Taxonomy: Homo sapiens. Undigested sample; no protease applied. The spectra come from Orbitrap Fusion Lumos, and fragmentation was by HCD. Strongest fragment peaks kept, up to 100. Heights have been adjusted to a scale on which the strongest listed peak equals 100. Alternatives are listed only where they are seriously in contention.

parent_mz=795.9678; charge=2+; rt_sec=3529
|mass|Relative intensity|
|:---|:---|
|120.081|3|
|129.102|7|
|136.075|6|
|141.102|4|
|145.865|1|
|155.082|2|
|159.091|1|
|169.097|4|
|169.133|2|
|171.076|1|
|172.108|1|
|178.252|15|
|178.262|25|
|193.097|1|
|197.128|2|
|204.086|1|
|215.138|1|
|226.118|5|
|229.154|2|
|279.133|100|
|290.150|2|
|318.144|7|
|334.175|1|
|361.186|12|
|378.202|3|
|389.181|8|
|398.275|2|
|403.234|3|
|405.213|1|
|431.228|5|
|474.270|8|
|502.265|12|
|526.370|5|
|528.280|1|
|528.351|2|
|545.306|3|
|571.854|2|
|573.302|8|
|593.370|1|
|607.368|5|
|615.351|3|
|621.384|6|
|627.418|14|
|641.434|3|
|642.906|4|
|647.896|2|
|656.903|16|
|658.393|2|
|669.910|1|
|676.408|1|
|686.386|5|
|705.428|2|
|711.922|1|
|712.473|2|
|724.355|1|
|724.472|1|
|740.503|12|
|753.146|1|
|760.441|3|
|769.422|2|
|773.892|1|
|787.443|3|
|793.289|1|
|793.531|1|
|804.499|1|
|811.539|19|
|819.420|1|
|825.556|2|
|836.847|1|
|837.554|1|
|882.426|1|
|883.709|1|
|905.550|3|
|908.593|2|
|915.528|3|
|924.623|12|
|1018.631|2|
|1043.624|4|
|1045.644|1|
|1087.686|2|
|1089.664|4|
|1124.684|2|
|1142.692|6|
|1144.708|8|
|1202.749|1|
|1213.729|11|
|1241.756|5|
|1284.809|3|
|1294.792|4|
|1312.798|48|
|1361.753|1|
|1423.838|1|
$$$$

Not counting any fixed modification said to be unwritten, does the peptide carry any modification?
No, there is none to report.

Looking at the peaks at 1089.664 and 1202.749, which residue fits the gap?
The peaks are 113.085 apart, matching leucine or isoleucine (L/I) with residue mass 113.084.

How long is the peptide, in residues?
Number of residues: 15.

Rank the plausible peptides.
APGYLAITKKVAVPY (high, 99%)

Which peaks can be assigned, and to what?
Imm-Y = 136.075, a2 = 141.102, int(PG) = 155.082, b2 = 169.097, int(VP-CO) = 169.133, int(VP) = 197.128, int(IT) = 215.138, b3 = 226.118, y2 = 279.133, int(PGY) = 318.144, int(GYL) = 334.175, a4 = 361.186, y3 = 378.202, b4 = 389.181, int(KVAV) = 398.275, int(GYLA) = 405.213, y4-H2O = 431.228, a5 = 474.270, b5 = 502.265, a6 = 545.306, b11²⁺ = 571.854, b6 = 573.302, y11-NH3²⁺ = 593.370, b12²⁺ = 607.368, int(PGYLAI) = 615.351, b13-H2O²⁺ = 647.896, b13²⁺ = 656.903, a7 = 658.393, y6 = 676.408, b7 = 686.386, b14²⁺ = 705.428, y13²⁺ = 711.922, y14²⁺ = 760.441, b8-H2O = 769.422, y7 = 804.499, y8 = 905.550, b9 = 915.528, y9 = 1018.631, b10 = 1043.624, y10 = 1089.664, b11-H2O = 1124.684, b11 = 1142.692, y11 = 1202.749, b12 = 1213.729, a13 = 1284.809, b13-H2O = 1294.792, b13 = 1312.798

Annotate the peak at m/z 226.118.
m/z 226.118: b3, the first 3 residues (APG), charge 1+.

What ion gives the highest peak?
At m/z 279.133 the ion is y2, which denotes the last 2 residues (PY), charge 1+.

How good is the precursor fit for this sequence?
The m/z should be 795.9663 in theory, so the error is +1.8 ppm.

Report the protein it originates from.
Carboxypeptidase E (CPE, P16870), residues 425 to 439.